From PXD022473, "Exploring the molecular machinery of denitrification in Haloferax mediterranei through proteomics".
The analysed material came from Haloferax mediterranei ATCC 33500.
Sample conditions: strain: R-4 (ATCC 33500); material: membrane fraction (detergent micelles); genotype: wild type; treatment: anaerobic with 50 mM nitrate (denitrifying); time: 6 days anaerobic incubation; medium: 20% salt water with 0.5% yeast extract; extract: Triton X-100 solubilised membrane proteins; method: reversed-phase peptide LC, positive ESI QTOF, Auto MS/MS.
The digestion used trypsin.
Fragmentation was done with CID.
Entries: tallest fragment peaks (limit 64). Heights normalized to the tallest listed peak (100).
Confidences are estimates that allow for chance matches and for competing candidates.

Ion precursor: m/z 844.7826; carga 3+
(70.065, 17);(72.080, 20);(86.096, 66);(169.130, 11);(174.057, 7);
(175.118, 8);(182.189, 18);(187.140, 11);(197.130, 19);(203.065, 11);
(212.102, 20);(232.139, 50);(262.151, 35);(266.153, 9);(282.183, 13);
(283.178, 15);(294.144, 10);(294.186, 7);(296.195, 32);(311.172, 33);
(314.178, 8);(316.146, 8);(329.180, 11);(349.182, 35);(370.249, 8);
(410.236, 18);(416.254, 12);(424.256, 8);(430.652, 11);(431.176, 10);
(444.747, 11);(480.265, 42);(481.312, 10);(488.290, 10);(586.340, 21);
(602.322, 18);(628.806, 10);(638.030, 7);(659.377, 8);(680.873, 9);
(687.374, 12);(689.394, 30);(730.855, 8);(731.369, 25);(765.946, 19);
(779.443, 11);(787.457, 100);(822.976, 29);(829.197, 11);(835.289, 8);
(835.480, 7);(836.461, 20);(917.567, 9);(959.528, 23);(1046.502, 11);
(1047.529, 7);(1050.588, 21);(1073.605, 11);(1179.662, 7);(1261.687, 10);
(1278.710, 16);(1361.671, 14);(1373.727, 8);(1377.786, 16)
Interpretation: [+43.0058]-FLKNITGAAIVSDLDSIEDAALGR (confidence 0.55) / FLK[+43.0058]NITGAAIVSDLDSIEDAALGR (confidence 0.15)
Peak identities (first sequence): 72.080 immonium V; 86.096 immonium L/I; 175.118 y1; 232.139 y2; 316.146 SDL internal; 329.180 NIT internal; 416.254 y4; 431.176 SDLD internal; 444.747 b8(2+); 480.265 b9(2+); 586.340 b11(2+); 602.322 y6; 628.806 y12-H2O(2+); 659.377 b5; 687.374 b13(2+); 730.855 y14(2+); 731.369 y7; 959.528 b9; 1046.502 y10; 1373.727 b13